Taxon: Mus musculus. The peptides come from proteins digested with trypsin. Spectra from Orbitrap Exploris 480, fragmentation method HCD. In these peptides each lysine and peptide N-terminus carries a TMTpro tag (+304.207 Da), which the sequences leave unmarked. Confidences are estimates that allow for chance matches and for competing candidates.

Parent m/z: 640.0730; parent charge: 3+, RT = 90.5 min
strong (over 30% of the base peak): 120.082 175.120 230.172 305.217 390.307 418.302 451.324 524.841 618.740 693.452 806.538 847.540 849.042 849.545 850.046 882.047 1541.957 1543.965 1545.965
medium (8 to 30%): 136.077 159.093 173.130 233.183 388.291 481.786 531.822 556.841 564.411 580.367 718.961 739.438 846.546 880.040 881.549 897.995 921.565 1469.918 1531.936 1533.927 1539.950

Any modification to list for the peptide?
Yes, this peptide carries oxidation on M2.

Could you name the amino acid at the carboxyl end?
The residue is lysine (K).

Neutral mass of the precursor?
The value is 1917.197 Da, the product of (m/z − 1.00728) and 3.

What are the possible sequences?
IM(+15.99)KDILEK
Estimated probability: 0.99
Also possible: none

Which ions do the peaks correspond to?
305.22 whole tag, 390.31 a1, 418.30 b1, 451.32 y1, 556.84 b4^2, 580.37 y2, 618.74 prec-64^3, 693.45 y3, 806.54 y4, 921.57 y5

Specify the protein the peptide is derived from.
Heat shock protein HSP 90-alpha (Hsp90aa1, P07901), residues 575 to 582.

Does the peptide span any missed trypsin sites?
1, after K3.

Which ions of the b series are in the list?
b1 and b4.